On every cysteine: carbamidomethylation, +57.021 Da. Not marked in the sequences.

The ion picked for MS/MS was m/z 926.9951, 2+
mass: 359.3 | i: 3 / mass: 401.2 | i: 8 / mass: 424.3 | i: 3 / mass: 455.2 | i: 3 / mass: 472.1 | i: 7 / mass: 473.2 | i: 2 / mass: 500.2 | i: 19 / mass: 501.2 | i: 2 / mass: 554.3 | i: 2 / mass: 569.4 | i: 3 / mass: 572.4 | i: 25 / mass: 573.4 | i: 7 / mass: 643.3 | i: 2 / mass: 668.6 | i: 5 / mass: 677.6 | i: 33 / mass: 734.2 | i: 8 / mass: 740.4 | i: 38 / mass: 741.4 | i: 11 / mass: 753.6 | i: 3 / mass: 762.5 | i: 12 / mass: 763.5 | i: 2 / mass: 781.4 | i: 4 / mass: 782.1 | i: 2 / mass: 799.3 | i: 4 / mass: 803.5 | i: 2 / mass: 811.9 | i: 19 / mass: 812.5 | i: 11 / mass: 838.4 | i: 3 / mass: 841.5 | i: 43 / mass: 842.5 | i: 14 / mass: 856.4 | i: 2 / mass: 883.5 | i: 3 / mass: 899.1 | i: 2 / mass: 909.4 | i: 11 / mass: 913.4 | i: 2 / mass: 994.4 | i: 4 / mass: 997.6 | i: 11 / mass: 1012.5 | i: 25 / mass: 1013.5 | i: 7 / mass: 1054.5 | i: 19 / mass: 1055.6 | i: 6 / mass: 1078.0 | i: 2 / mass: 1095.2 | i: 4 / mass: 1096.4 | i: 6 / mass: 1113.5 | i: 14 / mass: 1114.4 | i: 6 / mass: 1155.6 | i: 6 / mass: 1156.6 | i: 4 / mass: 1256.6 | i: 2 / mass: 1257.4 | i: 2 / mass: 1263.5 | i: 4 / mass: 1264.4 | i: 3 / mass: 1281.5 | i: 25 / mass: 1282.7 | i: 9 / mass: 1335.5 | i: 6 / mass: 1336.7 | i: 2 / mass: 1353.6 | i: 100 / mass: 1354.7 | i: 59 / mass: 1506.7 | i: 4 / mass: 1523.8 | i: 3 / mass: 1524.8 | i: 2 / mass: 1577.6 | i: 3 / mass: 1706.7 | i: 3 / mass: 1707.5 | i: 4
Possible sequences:
- VMVGLPTTGGVTPAPGAAEK, 99%
Mods: none
Theoretical neutral mass: 1851.9764 Da
Precursor mass error: -0.4 ppm
Explained intensity: 88%
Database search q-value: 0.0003
Organism: Oryza sativa
Precursor neutral mass: 1851.976 Da
Stretches of unproven order: V1-M2, P15-E19
Identified fragments: {"a4": 359.3, "y4-NH3": 401.2, "a5": 472.1, "b5": 500.2, "b5 isotope": 501.2, "y6-H2O": 554.3, "y6": 572.4, "y6 isotope": 573.4, "y7": 643.3, "y15++": 677.6, "y16++": 734.2, "y8": 740.4, "y8 isotope": 741.4, "y17++": 762.5, "b8-H2O": 781.4, "b8": 799.3, "y18++": 811.9, "b9-H2O": 838.4, "y9": 841.5, "y9 isotope": 842.5, "b9": 856.4, "b10": 913.4, "b11-H2O": 994.4, "y11": 997.6, "b11": 1012.5, "b11 isotope": 1013.5, "y12": 1054.5, "y12 isotope": 1055.6, "b12": 1113.5, "b12 isotope": 1114.4, "y13": 1155.6, "y13 isotope": 1156.6, "y14": 1256.6, "b14": 1281.5, "b14 isotope": 1282.7, "y15-H2O": 1335.5, "y15": 1353.6, "y15 isotope": 1354.7, "y17": 1523.8, "y17 isotope": 1524.8, "b19": 1706.7, "b19 isotope": 1707.5}

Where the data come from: Derived from Oryza sativa. Experimental condition: material: undifferentiated cultured cells; extract: tryptic digest. Peptides were produced with trypsin as the protease. Measured on LTQ Orbitrap. The fragment scans are low resolution (about ±0.5 m/z).